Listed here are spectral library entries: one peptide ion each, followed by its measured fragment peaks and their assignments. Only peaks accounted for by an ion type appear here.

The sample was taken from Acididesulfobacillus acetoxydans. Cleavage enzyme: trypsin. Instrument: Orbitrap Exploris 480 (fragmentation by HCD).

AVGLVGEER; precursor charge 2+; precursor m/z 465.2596
- 102.056|2 [immonium E]
- 143.119|65 [a2]
- 171.114|24 [b2]
- 175.120|14 [y1]
- 200.140|9 [a3]
- 210.125|3 [b3-H2O]
- 228.135|20 [b3]
- 270.182|4 [internal VGL]
- 295.152|2 [y5++]
- 304.164|9 [y2]
- 313.226|9 [a4]
- 341.220|6 [b4]
- 433.207|2 [y3]
- 473.206|2 [y4-NH3]
- 490.228|39 [y4]
- 572.272|2 [y5-NH3]
- 589.297|49 [y5]
- 742.378|2 [y7-NH3]
- 759.403|100 [y7]
Match probability: 0.99